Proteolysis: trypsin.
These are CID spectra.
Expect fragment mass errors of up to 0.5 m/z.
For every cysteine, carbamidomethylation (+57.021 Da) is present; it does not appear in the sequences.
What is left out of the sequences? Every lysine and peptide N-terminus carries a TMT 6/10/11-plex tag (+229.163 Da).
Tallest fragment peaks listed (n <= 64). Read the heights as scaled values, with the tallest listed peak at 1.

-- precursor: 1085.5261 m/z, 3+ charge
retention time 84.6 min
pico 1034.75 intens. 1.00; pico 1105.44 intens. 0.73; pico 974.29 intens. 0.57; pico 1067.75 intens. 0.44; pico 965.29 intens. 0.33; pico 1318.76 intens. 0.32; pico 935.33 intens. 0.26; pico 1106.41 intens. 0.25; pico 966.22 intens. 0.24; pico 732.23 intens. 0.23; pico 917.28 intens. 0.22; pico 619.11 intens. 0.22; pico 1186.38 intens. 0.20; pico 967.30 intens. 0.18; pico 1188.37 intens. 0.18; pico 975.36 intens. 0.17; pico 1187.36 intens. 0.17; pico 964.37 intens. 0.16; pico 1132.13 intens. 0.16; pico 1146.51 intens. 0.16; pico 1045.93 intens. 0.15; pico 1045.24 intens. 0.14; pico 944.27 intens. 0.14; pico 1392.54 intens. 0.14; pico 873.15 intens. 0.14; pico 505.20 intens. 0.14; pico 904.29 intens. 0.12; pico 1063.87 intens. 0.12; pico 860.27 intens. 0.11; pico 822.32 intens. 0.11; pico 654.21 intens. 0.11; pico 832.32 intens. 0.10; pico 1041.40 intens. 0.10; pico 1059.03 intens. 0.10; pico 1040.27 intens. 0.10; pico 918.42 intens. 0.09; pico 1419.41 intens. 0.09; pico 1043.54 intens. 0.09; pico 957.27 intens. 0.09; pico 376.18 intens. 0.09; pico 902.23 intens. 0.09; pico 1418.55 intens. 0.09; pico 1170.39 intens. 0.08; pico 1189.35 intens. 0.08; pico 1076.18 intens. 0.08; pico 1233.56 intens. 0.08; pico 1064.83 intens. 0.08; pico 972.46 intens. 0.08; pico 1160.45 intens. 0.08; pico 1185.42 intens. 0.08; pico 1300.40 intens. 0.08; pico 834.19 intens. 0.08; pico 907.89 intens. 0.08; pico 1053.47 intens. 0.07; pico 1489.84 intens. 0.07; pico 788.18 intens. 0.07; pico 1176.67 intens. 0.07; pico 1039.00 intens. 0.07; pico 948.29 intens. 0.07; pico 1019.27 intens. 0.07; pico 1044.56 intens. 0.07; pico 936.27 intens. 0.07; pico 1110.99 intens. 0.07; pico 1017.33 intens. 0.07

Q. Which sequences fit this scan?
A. YM[Oxidation]NPAIVAPDGFDIIDMTAGGQINSDQR, confident, 99%

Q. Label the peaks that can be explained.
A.
b8 or b18(2+) 1105.44
y9 974.29
b23(2+) 1318.76
b6 935.33
y6 732.23
y8 917.28
y5 619.11
y9 iso1 975.36
b19-H2O(2+) 1132.13
y11 1146.51
b17-H2O(2+) 1045.93
y10 1045.24
y13 1392.54
y4 505.20
y7 860.27
b5 822.32
b3 654.21
y8 iso1 918.42
b25(2+) 1419.41
y9-NH3 957.27
b4(2+) 376.18
b9-NH3 1185.42
b6 iso1 936.27
y21(2+) 1110.99
b7-NH3 1017.33

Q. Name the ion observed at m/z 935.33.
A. The ion at m/z 935.33 is b6, corresponding to the first 6 residues (YMNPAI), charge 1+.

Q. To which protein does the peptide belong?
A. Ras GTPase-activating-like protein IQGAP2 (IQGAP2, Q13576), residues 1108 to 1135.

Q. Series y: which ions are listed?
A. y4, y5, y6, y7, y8, y9, y10, y11, y13 and y21.

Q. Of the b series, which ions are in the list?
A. b3, b4, b5, b6, b23 and b25.